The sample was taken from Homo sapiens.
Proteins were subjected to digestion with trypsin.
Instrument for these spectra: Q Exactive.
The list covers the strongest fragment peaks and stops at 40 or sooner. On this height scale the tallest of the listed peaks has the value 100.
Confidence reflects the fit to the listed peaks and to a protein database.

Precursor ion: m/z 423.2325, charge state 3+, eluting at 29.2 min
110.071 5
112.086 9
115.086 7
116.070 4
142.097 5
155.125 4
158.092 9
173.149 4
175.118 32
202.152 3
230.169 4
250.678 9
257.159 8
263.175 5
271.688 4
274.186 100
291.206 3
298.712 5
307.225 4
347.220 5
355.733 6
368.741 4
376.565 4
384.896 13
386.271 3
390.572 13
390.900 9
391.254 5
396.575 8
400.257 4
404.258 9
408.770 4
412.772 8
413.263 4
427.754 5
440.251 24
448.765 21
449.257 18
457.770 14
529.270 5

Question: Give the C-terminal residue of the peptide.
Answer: Arginine, symbol R.

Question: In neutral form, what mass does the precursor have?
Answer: 1266.676 Da, where the mass equals 3 times (m/z − 1.00728).

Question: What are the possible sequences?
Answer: (tmt)-RRVS(ph)ADVR
Est. probability: 99%

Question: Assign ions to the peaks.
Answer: imm(R-NH3) 112.086, y1-NH3+ 158.092, y1+ 175.118, intact tag 230.169, y2-NH3+ 257.159, b2-NH3++ 263.175, b2++ 271.688, y2+ 274.186, b4-H3PO4++ 355.733, b1+ 386.271, p-H3PO4+++ 390.572, b5-H3PO4++ 391.254, b6-H3PO4++ 448.765, y5-H3PO4+ 529.270

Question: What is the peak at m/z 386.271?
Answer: The peak at m/z 386.271 is the ion b1+, which here means the first residue (R), charge 1+.

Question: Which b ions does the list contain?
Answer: b1 and b2.

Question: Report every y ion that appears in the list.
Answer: y1 and y2.

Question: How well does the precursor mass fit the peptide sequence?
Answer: Calculated m/z: 423.2326; error: -0.3 ppm.